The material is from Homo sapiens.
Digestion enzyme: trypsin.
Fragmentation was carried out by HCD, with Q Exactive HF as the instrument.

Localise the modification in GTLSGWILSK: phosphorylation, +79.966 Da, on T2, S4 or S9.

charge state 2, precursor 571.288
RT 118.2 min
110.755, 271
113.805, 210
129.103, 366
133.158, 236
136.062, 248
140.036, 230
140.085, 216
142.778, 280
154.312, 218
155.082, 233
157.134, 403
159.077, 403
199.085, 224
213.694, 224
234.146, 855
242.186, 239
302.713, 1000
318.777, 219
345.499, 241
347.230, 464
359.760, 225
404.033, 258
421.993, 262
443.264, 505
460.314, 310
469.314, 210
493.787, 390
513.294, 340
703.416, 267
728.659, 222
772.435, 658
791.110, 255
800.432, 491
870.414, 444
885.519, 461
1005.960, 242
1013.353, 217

GTLS[Phospho]GWILSK, modified at S4. Modification at S4 explains b2 at 159.077 and y7 at 870.414; modification at T2 does not. A fit to y2 at 234.146, y3 at 347.230 and y4 at 460.314 is obtained with S4 and not with S9.

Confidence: 99%
Fragment ions: [(234.146, "y2"), (347.230, "y3"), (460.314, "y4"), (703.416, "y6"), (870.414, "y7"), (159.077, "b2"), (129.103, "y1-H2O"), (772.435, "y7-H3PO4"), (885.519, "y8-H3PO4"), (443.264, "y8-H3PO4^2"), (493.787, "y9-H3PO4^2")]